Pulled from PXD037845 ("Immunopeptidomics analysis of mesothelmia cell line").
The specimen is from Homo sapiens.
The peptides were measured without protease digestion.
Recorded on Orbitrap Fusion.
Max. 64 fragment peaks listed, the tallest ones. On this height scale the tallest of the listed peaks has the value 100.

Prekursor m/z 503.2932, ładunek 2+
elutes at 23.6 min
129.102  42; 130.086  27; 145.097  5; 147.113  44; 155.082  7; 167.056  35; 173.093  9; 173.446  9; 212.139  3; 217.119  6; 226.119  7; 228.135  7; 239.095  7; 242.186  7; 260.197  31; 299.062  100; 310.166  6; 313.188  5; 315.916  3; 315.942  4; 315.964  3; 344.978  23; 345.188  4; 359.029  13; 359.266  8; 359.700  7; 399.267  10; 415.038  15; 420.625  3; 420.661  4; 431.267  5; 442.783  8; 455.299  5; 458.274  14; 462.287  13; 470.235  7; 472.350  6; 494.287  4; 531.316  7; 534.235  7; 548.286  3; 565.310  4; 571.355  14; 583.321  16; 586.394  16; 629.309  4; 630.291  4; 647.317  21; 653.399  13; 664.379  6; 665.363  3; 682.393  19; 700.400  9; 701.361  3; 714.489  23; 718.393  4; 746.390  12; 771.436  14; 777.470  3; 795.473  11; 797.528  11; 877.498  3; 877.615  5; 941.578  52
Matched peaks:
m/z 129.102: y1-H2O
m/z 130.086: y1-NH3
m/z 147.113: y1
m/z 242.186: y2-H2O
m/z 260.197: y2
m/z 359.266: y3
m/z 399.267: y7-CH4SO 2+
m/z 431.267: y7 2+
m/z 455.299: internal KNLV
m/z 470.235: b5-CH4SO
m/z 472.350: y4
m/z 494.287: p-H2O 2+
m/z 534.235: b5
m/z 583.321: b6-CH4SO
m/z 586.394: y5
m/z 629.309: b6-H2O
m/z 630.291: b6-NH3
m/z 647.317: b6
m/z 682.393: b7-CH4SO
m/z 714.489: y6
m/z 718.393: a7
m/z 746.390: b7
m/z 795.473: b8-CH4SO
m/z 797.528: y7-CH4SO
Match: GSM[Oxidation]KNLVLK
Certainty: firm, 99%
Modified residues: oxidation on M3; Elemental formula: C43H80N12O13S; Calculated mass: 1004.5689 Da; Share of listed intensity explained: 43%; From protein: Serine/threonine-protein kinase Nek1 (NEK1, Q96PY6); Residues: 206-214; Species: Homo sapiens; Residues the ladder does not order: G1-S2